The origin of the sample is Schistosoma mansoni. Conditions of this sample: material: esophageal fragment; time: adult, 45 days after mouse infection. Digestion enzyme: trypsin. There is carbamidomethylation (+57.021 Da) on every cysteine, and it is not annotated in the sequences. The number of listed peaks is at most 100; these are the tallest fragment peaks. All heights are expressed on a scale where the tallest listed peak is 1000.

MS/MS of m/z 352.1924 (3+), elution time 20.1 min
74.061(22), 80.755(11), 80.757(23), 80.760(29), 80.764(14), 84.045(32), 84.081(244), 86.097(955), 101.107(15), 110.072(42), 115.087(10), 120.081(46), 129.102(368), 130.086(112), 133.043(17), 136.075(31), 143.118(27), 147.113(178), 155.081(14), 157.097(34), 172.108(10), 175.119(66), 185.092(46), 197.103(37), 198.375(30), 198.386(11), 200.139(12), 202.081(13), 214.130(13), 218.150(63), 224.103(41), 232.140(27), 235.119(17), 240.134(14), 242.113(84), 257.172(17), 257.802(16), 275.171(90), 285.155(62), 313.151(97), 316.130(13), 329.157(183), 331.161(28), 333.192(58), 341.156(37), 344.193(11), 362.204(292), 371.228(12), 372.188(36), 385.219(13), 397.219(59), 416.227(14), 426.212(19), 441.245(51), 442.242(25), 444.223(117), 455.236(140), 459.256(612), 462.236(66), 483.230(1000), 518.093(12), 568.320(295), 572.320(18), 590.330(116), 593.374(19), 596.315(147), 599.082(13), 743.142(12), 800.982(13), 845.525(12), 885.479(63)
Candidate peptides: {"GRDPGIPSGAK": 0.99}
Modified residues: none | Bonds covered: 9 of 10 | From protein: peptidylprolyl isomerase (A0A3Q0KES4) | Residues: 145-155 | Species: Schistosoma mansoni | Stretches of unproven order: G1-R2
Peak labels:
74.06	y1 2+
84.08	Imm-K-NH3
86.10	Imm-L/I
101.11	Imm-K
129.10	y1-H2O
130.09	y1-NH3
147.11	y1
155.08	PG internal
157.10	PS-CO internal
185.09	PS internal
197.10	b2-NH3
200.14	y2-H2O
214.13	b2
218.15	y2
224.10	PSG-H2O internal
242.11	PSG internal
275.17	y3
313.15	PSGA internal
329.16	b3
344.19	y4-H2O
362.20	y4
426.21	b4
441.25	y5-H2O
455.24	a5
459.26	y5
483.23	b5
568.32	a6
596.32	b6